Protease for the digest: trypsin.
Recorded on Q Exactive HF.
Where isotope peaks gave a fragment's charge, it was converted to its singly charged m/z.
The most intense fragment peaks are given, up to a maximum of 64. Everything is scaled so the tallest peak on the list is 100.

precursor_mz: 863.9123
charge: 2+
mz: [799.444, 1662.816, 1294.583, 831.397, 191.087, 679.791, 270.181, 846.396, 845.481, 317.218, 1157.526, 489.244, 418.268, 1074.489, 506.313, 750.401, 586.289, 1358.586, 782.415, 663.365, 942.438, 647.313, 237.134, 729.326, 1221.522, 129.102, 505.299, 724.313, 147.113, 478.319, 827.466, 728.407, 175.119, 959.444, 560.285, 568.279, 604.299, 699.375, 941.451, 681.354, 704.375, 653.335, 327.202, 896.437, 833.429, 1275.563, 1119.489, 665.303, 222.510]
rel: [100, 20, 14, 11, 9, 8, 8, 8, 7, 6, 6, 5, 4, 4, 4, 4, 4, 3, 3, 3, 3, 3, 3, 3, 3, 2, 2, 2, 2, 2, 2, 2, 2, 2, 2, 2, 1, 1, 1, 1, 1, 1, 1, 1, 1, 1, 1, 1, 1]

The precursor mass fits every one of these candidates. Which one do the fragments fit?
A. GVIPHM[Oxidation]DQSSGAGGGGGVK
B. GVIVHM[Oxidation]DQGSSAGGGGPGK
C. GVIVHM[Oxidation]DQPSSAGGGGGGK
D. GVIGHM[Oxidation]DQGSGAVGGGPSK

Choose C, GVIVHM[Oxidation]DQPSSAGGGGGGK.

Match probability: 99%
Peak labels:
m/z 129.102: a2
m/z 147.113: y1
m/z 270.181: b3
m/z 478.319: a5
m/z 489.244: y7
m/z 506.313: b5
m/z 560.285: y8
m/z 647.313: y9
m/z 653.335: b6
m/z 679.791: y15 2+
m/z 704.375: b7-CH4SO
m/z 729.326: y16 2+
m/z 831.397: y11
m/z 896.437: b8
m/z 941.451: y12-H2O
m/z 942.438: y12-NH3
m/z 959.444: y12
m/z 1074.489: y13
m/z 1157.526: y14-CH4SO
m/z 1221.522: y14
m/z 1294.583: y15-CH4SO
m/z 1358.586: y15